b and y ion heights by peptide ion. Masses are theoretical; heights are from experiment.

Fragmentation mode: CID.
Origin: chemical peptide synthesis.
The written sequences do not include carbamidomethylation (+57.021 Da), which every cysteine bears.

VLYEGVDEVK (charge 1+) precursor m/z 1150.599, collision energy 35
375.224	4	y3
376.223	4	b3
490.251	46	y4
505.266	10	b4
562.287	17	b5
589.319	12	y5
646.341	100	y6
661.356	27	b6
775.383	39	y7
776.383	27	b7
905.425	98	b8
938.447	86	y8
1004.494	39	b9
1051.531	11	y9

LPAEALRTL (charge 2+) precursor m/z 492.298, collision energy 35
211.144	5	b2
233.150	2	y2
282.181	3	b3
376.227	3	b7 2+
387.229	1	y7 2+
389.251	6	y3
411.224	6	b4
426.751	10	b8 2+
435.756	100	y8 2+
482.261	5	b5
502.335	11	y4
573.372	20	y5
595.345	2	b6
702.414	17	y6
751.446	3	b7
773.452	30	y7
852.494	3	b8
870.504	8	y8

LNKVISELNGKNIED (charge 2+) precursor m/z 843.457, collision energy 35
356.229	5	b3
455.298	21	b4
568.382	37	b5
598.854	16	b11 2+
655.414	16	b6
655.875	100	b12 2+
665.846	11	y12 2+
675.331	32	y6
712.417	53	b13 2+
729.894	21	y13 2+
776.938	79	b14 2+
784.456	32	b7
786.915	11	y14 2+
789.374	26	y7
897.540	21	b8
902.458	16	y8
1011.583	11	b9
1031.500	11	y9
1118.532	26	y10
1196.700	16	b11
1231.616	32	y11
1330.685	11	y12
1423.827	11	b13

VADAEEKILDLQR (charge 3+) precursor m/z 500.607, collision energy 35
171.113	6	b2
286.140	3	b3
303.178	2	y2
322.690	3	y5 2+
357.177	1	b4
416.262	7	y3
428.724	3	b8 2+
443.279	2	y7 2+
485.266	4	b9 2+
486.219	2	b5
507.801	2	y8 2+
531.289	13	y4
542.780	2	b10 2+
572.322	5	y9 2+
607.841	10	y10 2+
615.262	1	b6
644.373	8	y5
665.354	100	y11 2+
700.873	31	y12 2+
743.357	3	b7
757.457	1	y6
856.441	5	b8

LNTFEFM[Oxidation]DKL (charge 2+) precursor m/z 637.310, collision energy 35
228.134	12	b2
260.197	3	y2
329.182	11	b3
375.224	6	y3
473.223	1	y7 2+
476.250	4	b4
522.259	19	y4
523.747	7	y8 2+
571.763	100	b9 2+
580.768	14	y9 2+
605.293	24	b5
669.328	20	y5
752.361	5	b6
798.370	26	y6
899.397	4	b7
945.439	22	y7
1014.424	10	b8
1046.486	33	y8
1142.519	6	b9
1160.529	2	y9

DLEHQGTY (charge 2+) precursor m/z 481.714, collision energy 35
182.081	59	y1
229.118	23	b2
283.129	11	y2
340.150	5	y3
358.161	7	b3
391.177	17	b7 2+
424.201	6	y7 2+
468.209	9	y4
495.220	9	b4
605.268	19	y5
623.278	10	b5
680.300	14	b6
734.310	53	y6
781.348	100	b7

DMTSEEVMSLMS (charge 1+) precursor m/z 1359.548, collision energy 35
667.315	1	y6
693.240	1	b6
792.308	8	b7
923.349	16	b8
1010.381	11	b9
1123.465	61	b10
1254.505	100	b11

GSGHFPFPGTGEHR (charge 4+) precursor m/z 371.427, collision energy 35
145.061	5	b2
175.119	10	y1
251.793	83	y7 3+
292.135	12	b6 2+
300.148	5	y5 2+
312.178	20	y2
328.659	20	y6 2+
333.167	10	y9 3+
365.669	12	b7 2+
377.186	100	y7 2+
382.189	2	y10 3+
414.195	10	b8 2+
441.220	12	y3
442.706	10	b9 2+
446.883	92	y12 3+
450.720	10	y8 2+
475.893	5	y13 3+
486.210	2	b5
498.242	10	y4
499.246	12	y9 2+
572.780	5	y10 2+
583.262	10	b6
599.290	10	y5
656.311	12	y6
730.331	12	b7

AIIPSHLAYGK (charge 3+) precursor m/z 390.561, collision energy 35
185.128	13	b2
298.213	7	b3
436.735	57	y8 2+
493.277	100	y9 2+
549.819	1	y10 2+

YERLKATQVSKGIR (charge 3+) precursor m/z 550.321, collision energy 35
175.119	11	y1
237.163	2	y4 2+
280.679	3	y5 2+
288.203	4	y2
293.113	4	b2
330.214	7	y6 2+
345.224	33	y3
381.219	9	b6 2+
394.243	5	y7 2+
431.743	13	b7 2+
444.767	11	y8 2+
449.214	16	b3
473.319	36	y4
480.285	16	y9 2+
495.772	9	b8 2+
544.333	25	y10 2+
560.352	100	y5
562.298	13	b4
588.822	7	b10 2+
600.875	5	y11 2+
652.870	20	b11 2+
659.420	72	y6
678.925	9	y12 2+
681.380	7	b12 2+
690.393	27	b5
737.922	13	b13 2+
743.447	11	y13 2+
761.430	17	b6
787.478	17	y7
862.478	6	b7
888.526	8	y8
959.563	3	y9
990.537	5	b8
1089.605	2	b9

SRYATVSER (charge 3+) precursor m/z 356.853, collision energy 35
175.119	5	y1
196.100	10	y3 2+
239.624	2	b4 2+
245.635	15	y4 2+
290.148	14	b5 2+
296.158	5	y5 2+
304.162	8	y2
339.682	46	b6 2+
383.198	7	b7 2+
391.194	100	y3
407.204	2	b3
413.209	3	y7 2+
478.241	7	b4
490.262	19	y4
491.259	5	y8 2+
579.289	13	b5
591.310	2	y5
678.357	5	b6

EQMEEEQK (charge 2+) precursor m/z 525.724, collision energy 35
258.108	15	b2
275.171	15	y2
397.173	20	y6 2+
404.214	58	y3
461.203	12	y7 2+
518.192	15	b4
533.257	100	y4
647.234	8	b5
662.299	80	y5
776.277	12	b6
793.340	55	y6
904.335	5	b7